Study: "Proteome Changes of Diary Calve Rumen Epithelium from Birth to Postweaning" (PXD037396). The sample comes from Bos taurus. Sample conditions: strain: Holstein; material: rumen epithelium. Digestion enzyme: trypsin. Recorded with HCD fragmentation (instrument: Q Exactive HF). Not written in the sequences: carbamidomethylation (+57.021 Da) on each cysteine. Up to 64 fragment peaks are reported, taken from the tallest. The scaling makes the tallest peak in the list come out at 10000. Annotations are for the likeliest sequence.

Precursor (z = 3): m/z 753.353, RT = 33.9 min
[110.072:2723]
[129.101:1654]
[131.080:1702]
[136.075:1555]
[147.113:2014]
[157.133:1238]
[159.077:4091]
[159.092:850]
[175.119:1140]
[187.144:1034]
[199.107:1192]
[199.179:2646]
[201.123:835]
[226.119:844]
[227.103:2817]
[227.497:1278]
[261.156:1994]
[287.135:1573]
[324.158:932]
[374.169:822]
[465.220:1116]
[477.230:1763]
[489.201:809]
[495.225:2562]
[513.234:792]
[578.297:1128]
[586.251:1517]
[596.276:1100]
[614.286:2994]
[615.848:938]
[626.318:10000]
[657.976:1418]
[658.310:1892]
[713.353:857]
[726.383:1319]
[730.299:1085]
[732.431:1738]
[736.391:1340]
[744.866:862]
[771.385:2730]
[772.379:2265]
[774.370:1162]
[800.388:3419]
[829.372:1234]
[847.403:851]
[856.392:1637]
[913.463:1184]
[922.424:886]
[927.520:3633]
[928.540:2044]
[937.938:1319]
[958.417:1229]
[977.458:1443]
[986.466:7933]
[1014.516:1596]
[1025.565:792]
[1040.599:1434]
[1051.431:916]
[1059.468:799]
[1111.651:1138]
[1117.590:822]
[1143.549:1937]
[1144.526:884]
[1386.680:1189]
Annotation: y1 +K = 147.113; y2 +N = 261.156; y2^2+ = 131.080; y4 +TD = 477.230; y5 +H = 614.286; y6 +V = 713.353; y7 +S = 800.388; y8 +L = 913.463; y9 +T = 1014.516; y10 +E = 1143.549; y13 +SGV = 1386.680; y17^2+ = 937.938; y18^2+ +P = 986.466; y18^3+ = 657.976; b2 +SA = 159.077; b3 +Q = 287.135; y1-H2O = 129.101; y5-H2O = 596.276; y18-H2O^2+ = 977.458; int(PEF) = 374.169; int(PPEFD) = 586.251; imm H = 110.072; y18^3+ 13C = 658.310
Rank 1: SAQPPEFDSGVETLSVHTDNK - 0.99
Elemental formula: C96H148N26O37; Monoisotopic mass: 2257.0499 Da; From protein: Zona occludens protein 1 (TJP1, A0AAA9S4Y0); Location: 1666-1686; Taxon: Bos taurus